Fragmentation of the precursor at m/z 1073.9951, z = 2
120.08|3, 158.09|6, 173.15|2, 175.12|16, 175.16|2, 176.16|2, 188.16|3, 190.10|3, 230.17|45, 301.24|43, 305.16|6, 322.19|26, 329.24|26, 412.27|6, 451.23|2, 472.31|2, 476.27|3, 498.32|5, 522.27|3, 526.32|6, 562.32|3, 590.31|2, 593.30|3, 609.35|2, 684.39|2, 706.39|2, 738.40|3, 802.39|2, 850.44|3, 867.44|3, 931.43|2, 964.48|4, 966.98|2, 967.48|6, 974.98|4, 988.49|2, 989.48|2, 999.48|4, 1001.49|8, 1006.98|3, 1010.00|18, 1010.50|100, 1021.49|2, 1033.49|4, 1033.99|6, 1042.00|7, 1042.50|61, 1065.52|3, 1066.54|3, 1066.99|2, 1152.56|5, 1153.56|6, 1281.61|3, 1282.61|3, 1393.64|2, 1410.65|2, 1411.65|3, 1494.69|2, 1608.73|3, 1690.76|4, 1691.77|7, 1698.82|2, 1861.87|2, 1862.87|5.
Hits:
1) [TMT6plex]-VM[Oxidation]NM[Oxidation]EESTNGSLAAEFR, probability 0.99
Share of listed intensity explained: 46%
Backbone bonds with an ion: 15 of 16
Protein's organism: Mus musculus
Neutral mass: 2145.976 Da
Order not shown by the fragments: G10-S11
Fragment matches:
120.08|3 immonium F, 158.09|6 y1-NH3, 173.15|2 ?, 175.12|16 y1, 175.16|2 ?, 176.16|2 ?, 188.16|3 ?, 190.10|3 ?, 230.17|45 tag ion, 301.24|43 a1, 305.16|6 y2-NH3, 322.19|26 y2, 329.24|26 b1, 412.27|6 b2-CH4SO, 451.23|2 y3, 472.31|2 ?, 476.27|3 b2, 498.32|5 ?, 522.27|3 y4, 526.32|6 b3-CH4SO, 562.32|3 a3, 590.31|2 b3, 593.30|3 y5, 609.35|2 ?, 684.39|2 ?, 706.39|2 y6, 738.40|3 ?, 802.39|2 b5-CH4SO, 850.44|3 y8, 867.44|3 ?, 931.43|2 b6-CH4SO, 964.48|4 y9, 966.98|2 ?, 967.48|6 ?, 974.98|4 ?, 988.49|2 ?, 989.48|2 ?, 999.48|4 ?, 1001.49|8 ?, 1006.98|3 ?, 1010.00|18 ?, 1010.50|100 ?, 1021.49|2 ?, 1033.49|4 ?, 1033.99|6 ?, 1042.00|7 precursor-CH4SO++, 1042.50|61 ?, 1065.52|3 y10, 1066.54|3 ?, 1066.99|2 ?, 1152.56|5 y11, 1153.56|6 y11 isotope, 1281.61|3 y12, 1282.61|3 y12 isotope, 1393.64|2 ?, 1410.65|2 y13, 1411.65|3 y13 isotope, 1494.69|2 ?, 1608.73|3 ?, 1690.76|4 ?, 1691.77|7 ?, 1698.82|2 ?, 1861.87|2 ?, 1862.87|5 ?.

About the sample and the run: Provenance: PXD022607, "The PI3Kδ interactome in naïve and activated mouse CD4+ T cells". Sample: Mus musculus. Recorded for this sample: material: CD4+ T cell blasts; extract: streptavidin affinity purification; mixed: p110δ-AviTag vs control pull-down, unstimulated vs TCR-stimulated. The peptides come from proteins digested with trypsin. MS/MS on Q Exactive Plus, fragmentation by HCD.